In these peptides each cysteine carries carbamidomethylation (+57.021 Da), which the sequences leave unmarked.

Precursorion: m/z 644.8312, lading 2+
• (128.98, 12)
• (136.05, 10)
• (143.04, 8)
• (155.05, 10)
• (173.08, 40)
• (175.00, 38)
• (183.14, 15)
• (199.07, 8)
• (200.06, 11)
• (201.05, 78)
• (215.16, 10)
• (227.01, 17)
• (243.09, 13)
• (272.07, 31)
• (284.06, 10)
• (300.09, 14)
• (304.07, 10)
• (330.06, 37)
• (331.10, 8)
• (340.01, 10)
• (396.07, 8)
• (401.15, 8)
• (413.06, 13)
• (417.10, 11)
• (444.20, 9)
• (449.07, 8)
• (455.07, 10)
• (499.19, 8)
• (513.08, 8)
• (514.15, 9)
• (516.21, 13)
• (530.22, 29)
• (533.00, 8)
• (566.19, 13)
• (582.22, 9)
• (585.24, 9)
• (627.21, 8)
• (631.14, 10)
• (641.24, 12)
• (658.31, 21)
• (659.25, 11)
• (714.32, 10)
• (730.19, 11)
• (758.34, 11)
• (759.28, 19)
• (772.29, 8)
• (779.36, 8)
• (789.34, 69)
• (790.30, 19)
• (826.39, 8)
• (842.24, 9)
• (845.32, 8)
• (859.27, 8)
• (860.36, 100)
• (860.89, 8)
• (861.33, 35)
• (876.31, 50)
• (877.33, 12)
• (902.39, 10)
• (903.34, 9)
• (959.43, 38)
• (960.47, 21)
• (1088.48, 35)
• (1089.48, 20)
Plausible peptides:
  AEEVAMQLLER, probability 0.99
PTMs: none; Matched intensity: 55%; Bonds covered: 9 of 10; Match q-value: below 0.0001; Species: Trichodesmium erythraeum; Measured neutral mass: 1287.648 Da; Residues whose order the peaks leave open: A1-E2
Peak identities:
- y1, 175.00
- y2, 304.07
- y3, 417.10
- y4, 530.22
- y5, 658.31
- y6, 789.34
- y7, 860.36
- y8, 959.43
- y9, 1088.48
- b2, 201.05
- b3, 330.06
- b6, 631.14
- b7, 759.28
- y5-NH3, 641.24
- y6-NH3, 772.29
- a2, 173.08
- a4, 401.15
- y5 M+1, 659.25
- y6 M+1, 790.30
- y8 M+1, 960.47
- y9 M+1, 1089.48

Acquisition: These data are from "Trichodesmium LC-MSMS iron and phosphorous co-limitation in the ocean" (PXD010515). organism=Trichodesmium erythraeum IMS101. The sample: strain: IMS101. Proteins were cut into peptides with trypsin. Analysis was carried out on Orbitrap Fusion. Fragment m/z values are accurate only to about 0.5.